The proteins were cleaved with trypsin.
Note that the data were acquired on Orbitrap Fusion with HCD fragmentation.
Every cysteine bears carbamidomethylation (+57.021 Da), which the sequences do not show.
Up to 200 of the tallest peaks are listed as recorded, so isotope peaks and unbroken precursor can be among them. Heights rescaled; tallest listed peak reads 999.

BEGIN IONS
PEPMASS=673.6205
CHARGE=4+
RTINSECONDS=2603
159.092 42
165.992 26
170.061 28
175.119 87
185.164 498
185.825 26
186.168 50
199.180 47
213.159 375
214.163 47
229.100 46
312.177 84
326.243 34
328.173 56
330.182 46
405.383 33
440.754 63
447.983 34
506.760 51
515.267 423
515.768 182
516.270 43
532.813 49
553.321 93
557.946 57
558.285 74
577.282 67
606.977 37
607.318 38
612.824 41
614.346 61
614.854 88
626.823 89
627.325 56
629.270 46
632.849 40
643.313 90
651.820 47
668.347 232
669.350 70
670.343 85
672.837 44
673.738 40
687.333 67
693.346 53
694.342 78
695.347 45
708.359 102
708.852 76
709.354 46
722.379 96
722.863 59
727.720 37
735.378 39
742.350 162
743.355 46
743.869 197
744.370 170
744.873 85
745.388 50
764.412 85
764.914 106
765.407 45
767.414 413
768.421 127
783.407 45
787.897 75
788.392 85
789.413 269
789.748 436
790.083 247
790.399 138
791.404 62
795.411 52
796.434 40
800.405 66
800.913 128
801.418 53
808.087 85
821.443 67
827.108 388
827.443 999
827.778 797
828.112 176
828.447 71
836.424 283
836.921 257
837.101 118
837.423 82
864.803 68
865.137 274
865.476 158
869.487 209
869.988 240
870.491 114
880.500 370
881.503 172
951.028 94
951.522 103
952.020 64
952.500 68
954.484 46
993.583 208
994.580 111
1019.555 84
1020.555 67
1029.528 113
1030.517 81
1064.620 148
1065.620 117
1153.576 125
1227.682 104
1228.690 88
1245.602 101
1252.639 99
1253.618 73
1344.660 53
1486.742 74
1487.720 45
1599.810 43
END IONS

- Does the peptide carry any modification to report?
  Negative.

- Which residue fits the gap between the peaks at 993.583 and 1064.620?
  It works out to 71.037, which fits alanine (A) (residue mass 71.037).

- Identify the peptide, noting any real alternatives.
  VLLGEAAHYPLSGGVYALLVDQLHR
Probability: 99%

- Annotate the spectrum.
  {"175.12": "y1", "185.16": "a2", "186.17": "a2 13C", "213.16": "b2", "214.16": "b2 13C", "312.18": "y2", "326.24": "b3", "440.75": "y7 2+", "532.81": "y9 2+", "553.32": "y4", "614.35": "y10 2+", "668.35": "y5", "669.35": "y5 13C", "764.41": "y14 2+", "764.91": "y14 2+ 13C", "767.41": "y6", "768.42": "y6 13C", "789.41": "y22 3+", "789.75": "y22 3+ 13C", "790.08": "y22 3+ 13C2", "827.11": "y23 3+", "827.44": "y23 3+ 13C", "827.78": "y23 3+ 13C2", "828.11": "y23 3+ 13C3", "864.80": "y24 3+", "869.49": "y16 2+", "869.99": "y16 2+ 13C", "870.49": "y16 2+ 13C2", "880.50": "y7", "881.50": "y7 13C", "993.58": "y8", "994.58": "y8 13C", "1019.56": "y18 2+", "1064.62": "y9", "1065.62": "y9 13C", "1227.68": "y10", "1228.69": "y10 13C"}

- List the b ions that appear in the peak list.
  b2 and b3.

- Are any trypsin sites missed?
  No, none.

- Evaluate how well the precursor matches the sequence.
  The calculated m/z is 673.6209, so the error is -0.6 ppm.